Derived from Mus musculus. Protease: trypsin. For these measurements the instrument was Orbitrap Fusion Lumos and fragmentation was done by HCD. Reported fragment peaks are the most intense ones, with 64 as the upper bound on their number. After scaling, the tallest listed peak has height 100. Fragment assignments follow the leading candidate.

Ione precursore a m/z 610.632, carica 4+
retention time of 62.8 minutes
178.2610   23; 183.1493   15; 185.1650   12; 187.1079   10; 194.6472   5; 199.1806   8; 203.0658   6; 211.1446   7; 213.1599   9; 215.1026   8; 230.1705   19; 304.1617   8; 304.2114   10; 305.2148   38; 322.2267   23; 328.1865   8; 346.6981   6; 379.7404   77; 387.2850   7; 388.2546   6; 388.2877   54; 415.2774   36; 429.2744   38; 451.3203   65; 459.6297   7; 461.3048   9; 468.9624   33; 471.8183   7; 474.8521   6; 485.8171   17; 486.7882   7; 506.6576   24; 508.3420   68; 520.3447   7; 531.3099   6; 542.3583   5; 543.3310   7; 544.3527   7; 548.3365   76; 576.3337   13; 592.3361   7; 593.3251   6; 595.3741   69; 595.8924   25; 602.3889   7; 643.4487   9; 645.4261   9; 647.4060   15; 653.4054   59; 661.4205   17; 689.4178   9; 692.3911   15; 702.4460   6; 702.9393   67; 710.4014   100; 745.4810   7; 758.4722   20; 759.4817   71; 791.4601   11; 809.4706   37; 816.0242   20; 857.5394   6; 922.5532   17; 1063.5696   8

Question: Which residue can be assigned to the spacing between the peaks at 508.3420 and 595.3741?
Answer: Subtraction gives 87.0321, which matches the residue mass of serine (S) (87.0320).

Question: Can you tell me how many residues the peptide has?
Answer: It has 14 residues.

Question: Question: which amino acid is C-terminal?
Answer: It is lysine (K).

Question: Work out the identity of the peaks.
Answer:
* 183.1493 = int(PL-CO)
* 185.1650 = int(VI-CO)
* 187.1079 = int(DV-CO)
* 203.0658 = int(DS)
* 211.1446 = int(PL)
* 213.1599 = int(VI)
* 215.1026 = int(DV)
* 305.2148 = cleaved tag
* 328.1865 = int(DVI)
* 346.6981 = y4-H2O 2+
* 379.7404 = b4 2+
* 451.3203 = y1
* 468.9624 = b7 3+
* 506.6576 = b8 3+
* 508.3420 = y2
* 520.3447 = a2
* 531.3099 = b2-NH3
* 544.3527 = b9 3+
* 548.3365 = b2
* 595.3741 = y3
* 595.8924 = b5 2+
* 643.4487 = int(K(tmtpro)PL)
* 647.4060 = int(K(tmtpro)DV)
* 653.4054 = b6 2+
* 661.4205 = int(LK(tmtpro)D)
* 692.3911 = y4-H2O
* 702.9393 = b7 2+
* 710.4014 = y4
* 758.4722 = b4
* 759.4817 = b8 2+
* 791.4601 = y5-H2O
* 809.4706 = y5
* 816.0242 = b9 2+
* 857.5394 = int(PLK(tmtpro)DV)
* 922.5532 = y6

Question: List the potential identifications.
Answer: DK(tmtpro)PLK(tmtpro)DVIIVDSGK(tmtpro)
Certainty: 0.98